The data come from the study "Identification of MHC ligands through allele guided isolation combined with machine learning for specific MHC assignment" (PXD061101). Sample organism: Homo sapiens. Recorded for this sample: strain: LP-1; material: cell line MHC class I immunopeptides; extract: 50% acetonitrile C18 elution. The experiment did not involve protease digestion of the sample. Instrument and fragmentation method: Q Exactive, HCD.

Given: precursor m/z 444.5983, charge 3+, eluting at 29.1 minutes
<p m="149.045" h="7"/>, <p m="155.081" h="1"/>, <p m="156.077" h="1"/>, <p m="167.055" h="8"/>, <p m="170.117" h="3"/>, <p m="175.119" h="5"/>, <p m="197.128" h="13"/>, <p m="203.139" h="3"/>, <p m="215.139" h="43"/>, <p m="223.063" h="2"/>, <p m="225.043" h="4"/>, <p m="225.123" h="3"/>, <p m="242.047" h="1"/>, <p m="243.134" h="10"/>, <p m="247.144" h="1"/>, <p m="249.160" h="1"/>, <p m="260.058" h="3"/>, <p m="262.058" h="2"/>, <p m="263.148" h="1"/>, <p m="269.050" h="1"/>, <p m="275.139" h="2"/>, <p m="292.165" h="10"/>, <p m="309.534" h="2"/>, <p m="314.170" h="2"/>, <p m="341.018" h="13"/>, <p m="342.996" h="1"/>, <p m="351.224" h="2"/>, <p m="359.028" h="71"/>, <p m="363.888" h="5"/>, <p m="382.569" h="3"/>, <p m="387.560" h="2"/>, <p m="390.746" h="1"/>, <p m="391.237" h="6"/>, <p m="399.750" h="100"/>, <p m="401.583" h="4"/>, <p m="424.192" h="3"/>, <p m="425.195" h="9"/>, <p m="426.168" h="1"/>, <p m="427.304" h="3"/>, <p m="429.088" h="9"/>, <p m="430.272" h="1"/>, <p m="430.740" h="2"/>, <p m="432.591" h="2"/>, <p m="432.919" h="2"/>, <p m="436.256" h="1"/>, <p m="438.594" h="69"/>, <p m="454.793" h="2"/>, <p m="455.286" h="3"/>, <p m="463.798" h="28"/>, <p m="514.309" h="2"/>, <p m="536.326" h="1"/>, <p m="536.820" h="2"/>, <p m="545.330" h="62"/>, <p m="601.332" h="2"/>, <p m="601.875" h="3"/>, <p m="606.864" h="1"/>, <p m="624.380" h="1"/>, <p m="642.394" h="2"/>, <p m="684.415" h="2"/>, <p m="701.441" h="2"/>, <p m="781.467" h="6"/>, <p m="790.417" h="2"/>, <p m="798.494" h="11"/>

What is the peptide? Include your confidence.
1. EIYKPGLSRLR (prob. 99%)

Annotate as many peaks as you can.
155.081 is internal PG | 175.119 is y(1) | 215.139 is a(2) | 225.123 is b(2)-H2O | 243.134 is b(2) | 292.165 is internal YK | 309.534 is y(8)+++ | 351.224 is y(6)++ | 363.888 is y(9)+++ | 390.746 is y(7)-H2O++ | 391.237 is y(7)-NH3++ | 399.750 is y(7)++ | 401.583 is y(10)+++ | 438.594 is precursor-H2O+++ | 454.793 is y(8)-H2O++ | 455.286 is y(8)-NH3++ | 463.798 is y(8)++ | 514.309 is y(4)-NH3 | 536.326 is y(9)-H2O++ | 536.820 is y(9)-NH3++ | 545.330 is y(9)++ | 601.875 is y(10)++ | 624.380 is internal PGLSRL | 684.415 is y(6)-NH3 | 701.441 is y(6) | 781.467 is y(7)-NH3 | 798.494 is y(7)